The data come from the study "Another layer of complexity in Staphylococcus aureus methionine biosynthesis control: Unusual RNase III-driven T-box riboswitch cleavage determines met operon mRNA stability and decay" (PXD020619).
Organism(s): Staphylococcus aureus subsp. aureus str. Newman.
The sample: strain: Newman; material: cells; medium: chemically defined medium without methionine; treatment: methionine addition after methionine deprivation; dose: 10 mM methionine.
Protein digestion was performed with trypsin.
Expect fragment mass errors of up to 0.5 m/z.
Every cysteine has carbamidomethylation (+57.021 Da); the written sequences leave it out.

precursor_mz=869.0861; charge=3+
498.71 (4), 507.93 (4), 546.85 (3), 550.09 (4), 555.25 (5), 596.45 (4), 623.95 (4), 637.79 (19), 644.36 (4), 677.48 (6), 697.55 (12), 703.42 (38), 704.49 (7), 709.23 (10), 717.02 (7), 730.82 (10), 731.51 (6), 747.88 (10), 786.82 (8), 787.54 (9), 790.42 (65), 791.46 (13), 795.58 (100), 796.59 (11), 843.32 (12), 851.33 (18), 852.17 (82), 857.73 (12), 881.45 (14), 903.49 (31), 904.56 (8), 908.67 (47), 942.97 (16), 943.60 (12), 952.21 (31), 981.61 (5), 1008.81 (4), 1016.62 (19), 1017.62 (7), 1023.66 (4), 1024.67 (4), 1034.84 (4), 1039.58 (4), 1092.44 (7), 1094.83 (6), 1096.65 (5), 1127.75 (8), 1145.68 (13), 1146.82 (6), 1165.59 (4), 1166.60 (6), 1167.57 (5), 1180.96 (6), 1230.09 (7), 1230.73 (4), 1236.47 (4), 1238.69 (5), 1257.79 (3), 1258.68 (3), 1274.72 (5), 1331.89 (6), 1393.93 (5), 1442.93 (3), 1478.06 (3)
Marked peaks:
b(10)^2	507.93
b(12)^2	637.79
y(6)	703.42
y(6) iso1	704.49
b(13)^2	730.82
y(13)-H2O^2	787.54
y(7) or b(8)	790.42
b(14)^2	795.58
b(15)-H2O^2 or b(15)-NH3^2	843.32
b(15)^2	852.17
y(8)	903.49
y(8) iso1	904.56
y(15)^2 or b(16)^2	908.67
b(17)-H2O^2	942.97
b(17)^2	952.21
y(9)	1016.62
y(9) iso1	1017.62
y(10)	1145.68
y(10) iso1	1146.82
b(21)^2	1165.59
b(22)^2	1230.09
b(12)	1274.72
Best match: [Delta:H(2)C(2)]-NNGGGHLNHSLFWELLSPNSEEK
ID confidence: weak
Also possible: nothing close
Measured neutral mass: 2604.236 Da